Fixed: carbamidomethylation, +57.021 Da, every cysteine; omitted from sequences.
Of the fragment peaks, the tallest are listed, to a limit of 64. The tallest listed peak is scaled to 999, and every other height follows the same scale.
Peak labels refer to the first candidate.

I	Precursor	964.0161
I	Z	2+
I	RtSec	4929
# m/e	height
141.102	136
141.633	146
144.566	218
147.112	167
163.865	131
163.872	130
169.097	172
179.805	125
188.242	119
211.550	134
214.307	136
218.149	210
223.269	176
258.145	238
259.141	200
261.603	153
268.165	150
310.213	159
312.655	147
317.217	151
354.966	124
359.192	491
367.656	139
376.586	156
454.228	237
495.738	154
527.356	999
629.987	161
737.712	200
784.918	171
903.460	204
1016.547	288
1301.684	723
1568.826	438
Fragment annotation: 147.112 [y1 +K] | 218.149 [y2 +A] | 317.217 [y3 +V] | 527.356 [y5 +PL] | 903.460 [y8 +CTD] | 1016.547 [y9 +L] | 1301.684 [y12 +GEV] | 1568.826 [y15 +PAV] | 784.918 [y15²⁺] | 258.145 [b2 +EK] | 359.192 [b3 +T] | 141.102 [int PA-CO] | 169.097 [int PA] | 268.165 [int PAV] | 310.213 [int PLV] | 454.228 [int PAVGE]
Rank 1: EKTPAVGEVLCTDPLVAK (confident)
Precursor mass error: +2.3 ppm
Intensity explained: 64%
Cleavages seen: 9 of 17
Measured neutral mass: 1926.018 Da
Order not shown by the fragments: E1-K2, P4-V6, G7-V9, C11-D13, P14-L15

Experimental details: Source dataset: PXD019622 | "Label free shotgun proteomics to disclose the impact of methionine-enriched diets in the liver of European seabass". The sample material stems from Dicentrarchus labrax. Sample details: material: liver; time: 85 days of feeding. The peptides come from proteins digested with trypsin. Which instrument? Q Exactive.